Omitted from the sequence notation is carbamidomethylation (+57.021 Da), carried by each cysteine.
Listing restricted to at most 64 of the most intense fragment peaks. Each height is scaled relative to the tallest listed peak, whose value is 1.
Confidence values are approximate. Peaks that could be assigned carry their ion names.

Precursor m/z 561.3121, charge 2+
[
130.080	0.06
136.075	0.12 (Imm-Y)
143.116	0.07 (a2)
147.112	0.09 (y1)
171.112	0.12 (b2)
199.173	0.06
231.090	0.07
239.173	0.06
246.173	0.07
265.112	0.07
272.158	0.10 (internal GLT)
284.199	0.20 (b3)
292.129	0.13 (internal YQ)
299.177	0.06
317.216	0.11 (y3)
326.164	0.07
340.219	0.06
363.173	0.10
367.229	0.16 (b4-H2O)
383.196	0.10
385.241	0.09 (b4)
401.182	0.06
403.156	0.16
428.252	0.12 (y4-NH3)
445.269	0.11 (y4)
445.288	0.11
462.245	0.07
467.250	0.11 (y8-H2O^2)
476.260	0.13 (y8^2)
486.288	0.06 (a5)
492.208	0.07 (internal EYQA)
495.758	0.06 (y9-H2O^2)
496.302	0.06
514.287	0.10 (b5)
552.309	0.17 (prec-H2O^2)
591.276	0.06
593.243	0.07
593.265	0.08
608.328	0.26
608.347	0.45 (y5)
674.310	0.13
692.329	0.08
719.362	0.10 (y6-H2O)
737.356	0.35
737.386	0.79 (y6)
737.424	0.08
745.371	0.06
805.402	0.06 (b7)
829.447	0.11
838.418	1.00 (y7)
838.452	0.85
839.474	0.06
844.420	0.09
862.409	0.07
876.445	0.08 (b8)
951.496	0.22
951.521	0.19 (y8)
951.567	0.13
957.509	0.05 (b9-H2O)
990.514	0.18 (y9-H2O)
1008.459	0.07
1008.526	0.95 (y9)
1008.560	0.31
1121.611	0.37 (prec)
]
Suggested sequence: LGLTEYQAVK (99%)
PTMs: none
Molecular formula: C51H84N12O16
Monoisotopic mass: 1120.6128 Da
Precursor error: -2.8 ppm
Explained intensity: 60%
Bond coverage: 9 of 9
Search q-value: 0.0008
Measured neutral mass: 1120.610 Da
Order not shown by the fragments: none

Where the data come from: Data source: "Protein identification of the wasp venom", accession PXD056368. Venom sacs from female wasps homogenised in ammonium bicarbonate, acetone-precipitated, reduced and alkylated, separated by SDS-PAGE, in-gel trypsin digestion; nanoLC (Eksigent ultra2D) on a TripleTOF 5600 with Nanospray III source. Recorded for this sample: organism: Vespa mandarinia; material: venom sac (female wasp); extract: acetone-precipitated protein, SDS-PAGE in-gel tryptic digest. Digestion enzyme: trypsin. Mass spectrometer: TripleTOF 5600+.